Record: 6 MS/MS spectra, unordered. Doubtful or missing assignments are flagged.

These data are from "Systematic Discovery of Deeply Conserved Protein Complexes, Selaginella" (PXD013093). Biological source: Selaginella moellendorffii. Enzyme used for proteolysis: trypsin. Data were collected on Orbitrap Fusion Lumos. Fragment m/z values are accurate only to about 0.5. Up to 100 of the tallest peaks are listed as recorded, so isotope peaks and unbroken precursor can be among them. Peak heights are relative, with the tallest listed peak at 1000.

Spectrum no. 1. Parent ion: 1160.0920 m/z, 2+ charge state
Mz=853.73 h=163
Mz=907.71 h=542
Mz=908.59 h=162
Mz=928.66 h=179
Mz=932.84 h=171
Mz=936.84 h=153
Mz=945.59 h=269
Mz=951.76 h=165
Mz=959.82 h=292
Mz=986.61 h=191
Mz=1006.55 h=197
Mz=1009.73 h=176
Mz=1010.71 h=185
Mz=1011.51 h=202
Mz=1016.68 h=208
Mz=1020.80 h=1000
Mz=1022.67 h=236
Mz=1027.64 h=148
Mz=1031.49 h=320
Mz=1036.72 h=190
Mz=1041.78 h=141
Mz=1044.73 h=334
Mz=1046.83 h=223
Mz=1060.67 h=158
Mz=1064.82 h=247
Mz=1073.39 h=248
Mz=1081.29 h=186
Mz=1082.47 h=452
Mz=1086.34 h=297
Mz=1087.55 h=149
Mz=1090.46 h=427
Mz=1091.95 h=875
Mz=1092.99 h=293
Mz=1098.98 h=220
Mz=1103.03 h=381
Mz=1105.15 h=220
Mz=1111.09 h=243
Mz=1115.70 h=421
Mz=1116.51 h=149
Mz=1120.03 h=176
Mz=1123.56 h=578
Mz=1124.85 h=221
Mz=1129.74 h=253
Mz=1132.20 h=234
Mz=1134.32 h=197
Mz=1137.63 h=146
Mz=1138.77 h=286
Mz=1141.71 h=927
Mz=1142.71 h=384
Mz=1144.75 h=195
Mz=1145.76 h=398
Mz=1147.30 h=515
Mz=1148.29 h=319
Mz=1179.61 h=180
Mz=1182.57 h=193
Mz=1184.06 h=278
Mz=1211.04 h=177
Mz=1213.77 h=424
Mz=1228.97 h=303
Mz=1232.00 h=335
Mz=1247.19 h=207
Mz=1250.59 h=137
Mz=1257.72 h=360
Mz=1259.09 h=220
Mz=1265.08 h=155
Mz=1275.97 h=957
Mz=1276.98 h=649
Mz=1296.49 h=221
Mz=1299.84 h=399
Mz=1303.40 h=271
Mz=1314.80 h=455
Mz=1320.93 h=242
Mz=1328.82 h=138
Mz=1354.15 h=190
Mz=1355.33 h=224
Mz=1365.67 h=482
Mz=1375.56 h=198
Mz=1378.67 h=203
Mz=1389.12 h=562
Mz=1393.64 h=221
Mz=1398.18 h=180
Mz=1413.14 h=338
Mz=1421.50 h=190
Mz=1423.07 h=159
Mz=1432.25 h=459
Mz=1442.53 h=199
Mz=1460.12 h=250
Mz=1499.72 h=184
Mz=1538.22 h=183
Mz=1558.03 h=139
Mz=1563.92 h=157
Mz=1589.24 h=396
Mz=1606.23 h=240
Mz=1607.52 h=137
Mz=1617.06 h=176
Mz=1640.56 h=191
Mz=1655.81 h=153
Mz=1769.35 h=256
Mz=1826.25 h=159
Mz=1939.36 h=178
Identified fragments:
| m/z | ion |
|---|---|
| 1020.80 | y9 |
| 1275.97 | y12 |
| 1091.95 | y10 |
| 1276.98 | y12 iso1 |
| 1389.12 | y13 |
| 907.71 | y8 |
| 1299.84 | b13 |
| 1589.24 | y15 |
| 1044.73 | b10 |
| 1228.97 | b12 |
| 1092.99 | y10 iso1 |
| 1460.12 | y14 |
| 1016.68 | a10 |
| 1939.36 | b19 |
| 908.59 | y8 iso1 |
| 1826.25 | b18 |
| 1027.64 | b10-NH3 |
Peptide call: VNDDASEEAILAALDQIGLFSK
Posterior probability: 99%

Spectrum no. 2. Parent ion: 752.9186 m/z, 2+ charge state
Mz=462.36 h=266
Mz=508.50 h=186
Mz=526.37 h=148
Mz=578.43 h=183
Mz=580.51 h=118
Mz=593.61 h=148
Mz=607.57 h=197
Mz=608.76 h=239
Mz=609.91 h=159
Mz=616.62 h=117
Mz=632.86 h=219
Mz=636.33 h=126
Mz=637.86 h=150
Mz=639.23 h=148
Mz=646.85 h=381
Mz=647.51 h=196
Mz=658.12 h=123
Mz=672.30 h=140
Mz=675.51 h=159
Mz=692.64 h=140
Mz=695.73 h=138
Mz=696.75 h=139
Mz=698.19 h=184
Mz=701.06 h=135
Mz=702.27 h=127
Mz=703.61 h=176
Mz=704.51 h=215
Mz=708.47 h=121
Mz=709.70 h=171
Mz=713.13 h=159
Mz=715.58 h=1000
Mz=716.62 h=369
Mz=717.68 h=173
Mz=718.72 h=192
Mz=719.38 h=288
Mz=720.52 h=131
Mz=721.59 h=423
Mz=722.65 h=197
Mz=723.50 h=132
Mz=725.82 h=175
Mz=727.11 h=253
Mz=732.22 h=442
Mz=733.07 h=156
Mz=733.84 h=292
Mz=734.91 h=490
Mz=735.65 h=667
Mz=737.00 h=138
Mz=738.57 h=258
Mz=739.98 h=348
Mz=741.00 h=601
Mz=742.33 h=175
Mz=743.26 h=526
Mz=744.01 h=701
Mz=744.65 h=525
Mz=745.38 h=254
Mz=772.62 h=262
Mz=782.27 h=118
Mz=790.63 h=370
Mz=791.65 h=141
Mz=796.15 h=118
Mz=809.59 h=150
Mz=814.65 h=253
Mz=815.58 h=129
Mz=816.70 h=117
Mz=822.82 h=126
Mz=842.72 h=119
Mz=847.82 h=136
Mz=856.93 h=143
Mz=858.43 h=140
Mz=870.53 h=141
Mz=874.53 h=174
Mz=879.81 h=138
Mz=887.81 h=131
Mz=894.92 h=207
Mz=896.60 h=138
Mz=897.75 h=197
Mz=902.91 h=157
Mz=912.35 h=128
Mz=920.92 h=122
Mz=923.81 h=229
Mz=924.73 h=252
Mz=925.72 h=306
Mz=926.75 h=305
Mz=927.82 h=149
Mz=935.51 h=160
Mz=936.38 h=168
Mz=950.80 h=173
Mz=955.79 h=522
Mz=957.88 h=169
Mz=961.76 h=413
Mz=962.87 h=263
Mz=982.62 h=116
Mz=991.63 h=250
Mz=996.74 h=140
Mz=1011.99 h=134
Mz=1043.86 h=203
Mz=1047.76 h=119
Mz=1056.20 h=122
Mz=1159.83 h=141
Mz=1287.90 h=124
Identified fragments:
| m/z | ion |
|---|---|
| 715.58 | y7 |
| 744.01 | parent-H2O++ |
| 961.76 | y9 |
| 646.85 | y12++ |
| 790.63 | b7 |
| 716.62 | y7 iso1 |
| 462.36 | y4 |
| 962.87 | y9 iso1 |
| 772.62 | b7-H2O |
| 814.65 | y8 |
| 1043.86 | b10 |
| 526.37 | b5-H2O |
| 791.65 | b7 iso1 |
| 815.58 | y8 iso1 |
Peptide call: VLTTEFVPGVSIDK
Posterior probability: 95%

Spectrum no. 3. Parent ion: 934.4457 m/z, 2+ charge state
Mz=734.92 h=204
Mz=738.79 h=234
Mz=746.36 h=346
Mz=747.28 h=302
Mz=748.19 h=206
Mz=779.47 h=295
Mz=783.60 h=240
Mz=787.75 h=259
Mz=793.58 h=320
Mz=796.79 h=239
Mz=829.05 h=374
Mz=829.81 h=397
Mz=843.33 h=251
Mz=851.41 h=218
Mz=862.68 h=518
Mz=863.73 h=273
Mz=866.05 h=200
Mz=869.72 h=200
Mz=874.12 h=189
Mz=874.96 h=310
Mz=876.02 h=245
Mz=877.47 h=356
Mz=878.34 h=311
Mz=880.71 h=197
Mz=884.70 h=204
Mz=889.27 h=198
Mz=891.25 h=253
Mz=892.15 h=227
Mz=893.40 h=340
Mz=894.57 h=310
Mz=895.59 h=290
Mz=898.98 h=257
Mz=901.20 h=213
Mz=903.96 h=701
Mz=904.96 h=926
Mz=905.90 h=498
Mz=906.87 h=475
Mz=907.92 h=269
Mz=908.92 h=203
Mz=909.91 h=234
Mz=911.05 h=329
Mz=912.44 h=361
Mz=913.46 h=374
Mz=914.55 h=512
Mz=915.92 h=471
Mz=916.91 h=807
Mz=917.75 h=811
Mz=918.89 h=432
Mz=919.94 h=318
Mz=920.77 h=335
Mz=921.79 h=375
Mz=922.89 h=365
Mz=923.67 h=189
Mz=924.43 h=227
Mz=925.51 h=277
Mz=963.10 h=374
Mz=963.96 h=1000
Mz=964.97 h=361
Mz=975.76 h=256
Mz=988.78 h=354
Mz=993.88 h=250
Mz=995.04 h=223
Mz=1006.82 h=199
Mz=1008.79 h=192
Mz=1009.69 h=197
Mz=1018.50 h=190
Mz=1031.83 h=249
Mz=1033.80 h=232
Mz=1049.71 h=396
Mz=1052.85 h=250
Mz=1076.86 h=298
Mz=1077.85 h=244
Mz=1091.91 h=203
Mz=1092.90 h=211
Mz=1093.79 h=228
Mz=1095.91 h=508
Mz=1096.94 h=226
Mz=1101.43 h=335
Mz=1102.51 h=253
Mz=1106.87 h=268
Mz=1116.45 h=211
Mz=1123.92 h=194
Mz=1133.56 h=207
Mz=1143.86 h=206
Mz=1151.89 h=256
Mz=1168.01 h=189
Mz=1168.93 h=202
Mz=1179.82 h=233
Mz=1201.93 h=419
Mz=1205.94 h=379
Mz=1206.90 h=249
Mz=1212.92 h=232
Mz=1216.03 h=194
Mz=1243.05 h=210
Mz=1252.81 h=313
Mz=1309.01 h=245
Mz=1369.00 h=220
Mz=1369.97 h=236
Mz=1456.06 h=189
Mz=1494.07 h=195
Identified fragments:
| m/z | ion |
|---|---|
| 862.68 | y8 |
| 893.40 | b8 |
| 925.51 | parent-H2O++ |
| 863.73 | y8 iso1 |
Peptide call: DPEASYETITAEVVESK
Posterior probability: 90%

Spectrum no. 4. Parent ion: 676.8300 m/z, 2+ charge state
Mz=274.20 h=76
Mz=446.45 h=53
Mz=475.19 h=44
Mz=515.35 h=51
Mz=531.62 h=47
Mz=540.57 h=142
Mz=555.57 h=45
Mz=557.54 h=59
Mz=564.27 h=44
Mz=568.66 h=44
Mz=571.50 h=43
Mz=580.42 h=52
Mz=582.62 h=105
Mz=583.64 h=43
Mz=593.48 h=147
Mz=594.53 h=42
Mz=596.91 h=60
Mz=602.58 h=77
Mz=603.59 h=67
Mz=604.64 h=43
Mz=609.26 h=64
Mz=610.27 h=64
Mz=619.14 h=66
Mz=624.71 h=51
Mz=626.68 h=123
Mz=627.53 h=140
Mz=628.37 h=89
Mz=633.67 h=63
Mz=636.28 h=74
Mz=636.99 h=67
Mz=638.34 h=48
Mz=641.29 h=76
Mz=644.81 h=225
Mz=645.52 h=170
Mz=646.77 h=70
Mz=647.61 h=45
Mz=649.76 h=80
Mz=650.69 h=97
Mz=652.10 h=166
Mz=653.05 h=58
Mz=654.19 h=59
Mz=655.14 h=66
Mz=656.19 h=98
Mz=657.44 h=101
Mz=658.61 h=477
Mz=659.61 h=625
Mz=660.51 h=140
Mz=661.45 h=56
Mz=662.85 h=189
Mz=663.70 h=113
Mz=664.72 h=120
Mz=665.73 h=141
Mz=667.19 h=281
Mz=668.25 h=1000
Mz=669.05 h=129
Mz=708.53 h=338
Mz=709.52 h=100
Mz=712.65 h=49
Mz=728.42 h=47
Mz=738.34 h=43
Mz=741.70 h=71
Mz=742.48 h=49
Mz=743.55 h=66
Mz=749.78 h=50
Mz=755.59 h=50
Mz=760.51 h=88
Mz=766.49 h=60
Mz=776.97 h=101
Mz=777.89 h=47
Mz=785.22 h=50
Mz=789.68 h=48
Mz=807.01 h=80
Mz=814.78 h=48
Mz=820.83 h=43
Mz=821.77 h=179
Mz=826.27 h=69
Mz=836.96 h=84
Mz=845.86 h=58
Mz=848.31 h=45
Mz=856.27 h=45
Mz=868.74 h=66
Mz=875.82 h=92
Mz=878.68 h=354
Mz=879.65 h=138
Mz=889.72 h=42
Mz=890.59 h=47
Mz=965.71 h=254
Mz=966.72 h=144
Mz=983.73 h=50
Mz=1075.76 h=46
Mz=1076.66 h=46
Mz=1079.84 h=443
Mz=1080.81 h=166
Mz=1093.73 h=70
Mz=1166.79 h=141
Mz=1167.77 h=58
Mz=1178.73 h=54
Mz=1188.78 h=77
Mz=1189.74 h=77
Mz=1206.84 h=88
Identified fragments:
| m/z | ion |
|---|---|
| 668.25 | parent-H2O++ |
| 1079.84 | y10 |
| 878.68 | y8 |
| 708.53 | y6 |
| 965.71 | y9 |
| 821.77 | y7 |
| 645.52 | b6 |
| 1080.81 | y10 iso1 |
| 593.48 | y5 |
| 966.72 | y9 iso1 |
| 540.57 | y10++ |
| 1166.79 | y11 |
| 627.53 | b6-H2O |
| 879.65 | y8 iso1 |
| 709.52 | y6 iso1 |
| 760.51 | b7 |
| 1206.84 | b11 |
| 1188.78 | b11-H2O |
| 1093.73 | b10 |
| 743.55 | b7-NH3 |
| 1167.77 | y11 iso1 |
| 1178.73 | a11 |
| 446.45 | y4 |
| 515.35 | b5-NH3 |
| 890.59 | b8-NH3 |
| 1076.66 | b10-NH3 |
| 594.53 | y5 iso1 |
Peptide call: WSNSGLDM[+15.9949]SVLK
Posterior probability: 99%

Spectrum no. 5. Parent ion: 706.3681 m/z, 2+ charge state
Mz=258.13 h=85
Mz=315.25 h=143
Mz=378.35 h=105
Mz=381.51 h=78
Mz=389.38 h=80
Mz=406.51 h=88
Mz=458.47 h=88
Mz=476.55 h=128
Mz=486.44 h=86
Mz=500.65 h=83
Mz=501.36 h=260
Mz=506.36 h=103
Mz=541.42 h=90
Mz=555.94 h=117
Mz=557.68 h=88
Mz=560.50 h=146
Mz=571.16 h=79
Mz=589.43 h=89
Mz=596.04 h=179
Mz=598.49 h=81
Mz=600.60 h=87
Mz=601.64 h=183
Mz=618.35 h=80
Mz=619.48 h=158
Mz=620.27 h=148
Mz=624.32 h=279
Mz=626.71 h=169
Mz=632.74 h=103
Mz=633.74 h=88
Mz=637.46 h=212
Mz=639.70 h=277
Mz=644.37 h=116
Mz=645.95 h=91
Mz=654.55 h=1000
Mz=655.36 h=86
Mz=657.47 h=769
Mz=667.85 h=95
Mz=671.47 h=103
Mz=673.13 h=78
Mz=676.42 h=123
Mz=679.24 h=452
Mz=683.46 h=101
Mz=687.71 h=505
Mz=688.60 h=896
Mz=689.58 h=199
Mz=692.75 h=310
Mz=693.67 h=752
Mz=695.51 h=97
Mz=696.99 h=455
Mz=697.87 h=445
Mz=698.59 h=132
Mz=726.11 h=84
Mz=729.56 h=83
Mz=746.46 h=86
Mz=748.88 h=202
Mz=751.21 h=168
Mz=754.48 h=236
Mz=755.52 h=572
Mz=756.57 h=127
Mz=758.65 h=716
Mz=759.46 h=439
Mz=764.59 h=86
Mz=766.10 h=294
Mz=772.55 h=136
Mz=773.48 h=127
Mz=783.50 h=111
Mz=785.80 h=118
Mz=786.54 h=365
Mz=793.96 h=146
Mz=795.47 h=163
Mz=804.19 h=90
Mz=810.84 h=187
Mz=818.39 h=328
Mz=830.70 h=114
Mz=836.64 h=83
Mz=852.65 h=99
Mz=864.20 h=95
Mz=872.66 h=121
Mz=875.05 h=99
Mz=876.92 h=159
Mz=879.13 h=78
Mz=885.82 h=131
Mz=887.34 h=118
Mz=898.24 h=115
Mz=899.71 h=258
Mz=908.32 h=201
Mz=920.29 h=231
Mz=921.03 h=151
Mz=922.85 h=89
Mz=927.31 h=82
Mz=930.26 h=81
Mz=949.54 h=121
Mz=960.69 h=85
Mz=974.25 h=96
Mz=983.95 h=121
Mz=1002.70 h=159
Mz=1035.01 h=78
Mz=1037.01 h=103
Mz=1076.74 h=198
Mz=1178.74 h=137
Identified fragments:
| m/z | ion |
|---|---|
| 654.55 | b5 |
| 657.47 | y5 |
| 758.65 | y6 |
| 755.52 | b6 |
| 696.99 | parent-H2O++ |
| 759.46 | y6 iso1 |
| 637.46 | b5-NH3 |
| 560.50 | y4 |
| 315.25 | b2 |
| 756.57 | b6 iso1 |
| 852.65 | b7 |
| 541.42 | b4 |
| 655.36 | b5 iso1 |
Peptide call: WQPELTPWLLE
Posterior probability: 75%

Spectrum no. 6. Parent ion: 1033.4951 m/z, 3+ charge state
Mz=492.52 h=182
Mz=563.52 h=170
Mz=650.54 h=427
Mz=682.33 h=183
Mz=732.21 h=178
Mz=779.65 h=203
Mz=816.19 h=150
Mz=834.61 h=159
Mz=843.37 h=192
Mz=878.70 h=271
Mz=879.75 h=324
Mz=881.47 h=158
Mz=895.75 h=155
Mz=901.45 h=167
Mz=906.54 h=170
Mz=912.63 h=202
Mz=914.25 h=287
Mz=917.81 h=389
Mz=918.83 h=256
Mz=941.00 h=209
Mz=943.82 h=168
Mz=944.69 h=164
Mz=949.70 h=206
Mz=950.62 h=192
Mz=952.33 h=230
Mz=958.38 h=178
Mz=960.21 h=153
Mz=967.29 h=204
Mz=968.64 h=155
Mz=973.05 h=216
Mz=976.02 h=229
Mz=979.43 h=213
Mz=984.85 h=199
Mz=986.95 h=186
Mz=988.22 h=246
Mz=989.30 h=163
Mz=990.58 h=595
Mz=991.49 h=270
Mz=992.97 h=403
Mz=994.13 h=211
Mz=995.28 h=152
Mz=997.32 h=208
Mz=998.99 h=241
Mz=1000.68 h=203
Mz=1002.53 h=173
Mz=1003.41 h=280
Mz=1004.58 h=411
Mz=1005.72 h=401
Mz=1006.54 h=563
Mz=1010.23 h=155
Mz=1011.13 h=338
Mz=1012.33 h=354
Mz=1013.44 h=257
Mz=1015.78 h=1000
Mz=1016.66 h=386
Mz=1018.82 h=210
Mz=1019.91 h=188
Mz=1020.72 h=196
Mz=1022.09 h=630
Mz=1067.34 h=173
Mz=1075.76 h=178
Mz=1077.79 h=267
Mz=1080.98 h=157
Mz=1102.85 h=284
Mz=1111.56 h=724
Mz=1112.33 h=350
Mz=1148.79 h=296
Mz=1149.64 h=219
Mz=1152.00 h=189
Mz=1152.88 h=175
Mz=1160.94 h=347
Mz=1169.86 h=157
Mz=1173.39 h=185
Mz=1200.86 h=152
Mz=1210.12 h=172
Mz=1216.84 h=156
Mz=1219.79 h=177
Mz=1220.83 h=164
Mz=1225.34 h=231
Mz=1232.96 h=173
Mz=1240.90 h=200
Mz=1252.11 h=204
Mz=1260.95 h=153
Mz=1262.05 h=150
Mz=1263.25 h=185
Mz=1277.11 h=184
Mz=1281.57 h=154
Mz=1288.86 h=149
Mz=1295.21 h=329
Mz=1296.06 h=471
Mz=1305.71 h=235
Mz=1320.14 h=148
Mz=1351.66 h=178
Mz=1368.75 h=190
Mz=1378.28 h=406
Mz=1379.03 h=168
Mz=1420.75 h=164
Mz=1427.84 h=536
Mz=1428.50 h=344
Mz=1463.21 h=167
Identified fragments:
| m/z | ion |
|---|---|
| 990.58 | b9 |
| 650.54 | y6 |
| 1004.58 | y20++ |
| 917.81 | b18-H2O++ |
| 1160.94 | b23++ |
| 1295.21 | b26-H2O++ |
| 1148.79 | y11 |
| 878.70 | y8 |
| 991.49 | b9 iso1 |
| 1077.79 | y10 |
| 1225.34 | b24++ |
| 1149.64 | y11 iso1 |
| 949.70 | y9 |
| 779.65 | y7 |
| 492.52 | y4 |
| 1075.76 | b21++ |
| 1219.79 | b11 |
| 563.52 | y5 |
| 1220.83 | b11 iso1 |
Peptide call: LSSWTDDGQTQSGTQSTAVAQAVESAFVAR
Posterior probability: 90%